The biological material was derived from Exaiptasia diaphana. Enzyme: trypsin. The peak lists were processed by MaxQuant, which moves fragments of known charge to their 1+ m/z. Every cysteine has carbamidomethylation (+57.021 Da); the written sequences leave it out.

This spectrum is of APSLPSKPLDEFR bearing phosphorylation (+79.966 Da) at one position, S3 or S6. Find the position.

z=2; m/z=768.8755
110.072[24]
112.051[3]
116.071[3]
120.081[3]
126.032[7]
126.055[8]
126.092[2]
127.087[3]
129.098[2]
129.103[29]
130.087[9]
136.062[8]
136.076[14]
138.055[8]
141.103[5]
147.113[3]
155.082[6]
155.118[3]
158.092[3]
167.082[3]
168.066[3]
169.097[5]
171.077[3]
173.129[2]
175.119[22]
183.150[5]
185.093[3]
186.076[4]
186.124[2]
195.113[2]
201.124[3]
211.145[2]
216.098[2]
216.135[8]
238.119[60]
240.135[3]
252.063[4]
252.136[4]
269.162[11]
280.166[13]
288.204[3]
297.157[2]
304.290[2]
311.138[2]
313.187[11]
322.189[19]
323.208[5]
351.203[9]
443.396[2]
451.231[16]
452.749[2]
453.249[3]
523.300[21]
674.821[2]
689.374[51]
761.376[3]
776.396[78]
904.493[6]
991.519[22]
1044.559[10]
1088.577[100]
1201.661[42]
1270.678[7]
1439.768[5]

The assignment to S3 agrees with y8 at 991.519, y9 at 1088.577 and y10 at 1201.661, while the assignment to S6 does not. The peptide is APS(ph)LPSKPLDEFR; the site is S3.

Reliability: 99%
Peak assignments:
imm. F	120.081
a2	141.103
y1-NH3	158.092
internal PS-H2O	167.082
b2	169.097
y1	175.119
internal LP-CO	183.150
internal PS	185.093
internal LP	211.145
internal SK	216.135
b3-H3PO4	238.119
internal PSK	313.187
y2	322.189
b4-H3PO4	351.203
y3	451.231
y7++	452.749
y6	776.396
y7	904.493
y8	991.519
y9	1088.577
y10	1201.661
y11-H3PO4	1270.678